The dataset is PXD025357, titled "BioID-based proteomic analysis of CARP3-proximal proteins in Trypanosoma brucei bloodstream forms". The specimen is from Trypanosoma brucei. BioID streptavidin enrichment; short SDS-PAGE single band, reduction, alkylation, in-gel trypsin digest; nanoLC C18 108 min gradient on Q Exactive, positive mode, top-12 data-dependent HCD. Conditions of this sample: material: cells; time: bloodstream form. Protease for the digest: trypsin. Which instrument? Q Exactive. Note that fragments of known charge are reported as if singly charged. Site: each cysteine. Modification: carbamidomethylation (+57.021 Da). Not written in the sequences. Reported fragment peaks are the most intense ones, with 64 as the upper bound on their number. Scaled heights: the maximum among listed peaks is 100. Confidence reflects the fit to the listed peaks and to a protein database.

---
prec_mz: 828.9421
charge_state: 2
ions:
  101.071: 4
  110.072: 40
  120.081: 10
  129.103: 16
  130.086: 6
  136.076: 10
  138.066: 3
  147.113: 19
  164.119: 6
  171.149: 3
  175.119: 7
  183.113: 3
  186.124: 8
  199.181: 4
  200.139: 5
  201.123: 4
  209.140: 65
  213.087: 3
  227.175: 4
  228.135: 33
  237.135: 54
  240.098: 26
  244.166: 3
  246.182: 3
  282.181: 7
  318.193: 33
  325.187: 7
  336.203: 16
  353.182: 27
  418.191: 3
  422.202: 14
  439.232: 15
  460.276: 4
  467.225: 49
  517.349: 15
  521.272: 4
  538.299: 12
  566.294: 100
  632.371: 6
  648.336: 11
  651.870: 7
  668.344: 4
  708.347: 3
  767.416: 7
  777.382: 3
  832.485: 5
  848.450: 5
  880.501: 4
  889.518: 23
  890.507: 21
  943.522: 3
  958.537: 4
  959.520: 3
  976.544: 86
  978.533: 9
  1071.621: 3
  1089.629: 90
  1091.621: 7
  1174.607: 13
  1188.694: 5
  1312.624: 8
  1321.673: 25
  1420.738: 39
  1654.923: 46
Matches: {"HVVFGQVLEGMDVVK": "firm, 99%"}
Chemical formula: C75H121N19O21S
Theoretical neutral mass: 1655.8705 Da
Precursor error: -0.5 ppm
Cleavages seen: 11 of 14
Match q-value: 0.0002
Taxon: Trypanosoma brucei
Observed mass: 1655.870 Da
Residues the ladder does not order: H1-V2, G5-Q6, G10-M11
Peak assignments: 101.071 Q immonium | 110.072 H immonium | 120.081 F immonium | 129.103 y1-H2O | 130.086 y1-NH3 | 147.113 y1 | 209.140 a2 | 237.135 b2 | 246.182 y2 | 318.193 b3-H2O | 336.203 b3 | 460.276 y4 | 648.336 y6 | 668.344 b6 | 767.416 b7 | 777.382 y7 | 880.501 b8 | 1174.607 y11 | 1312.624 b12 | 1321.673 y12 | 1420.738 y13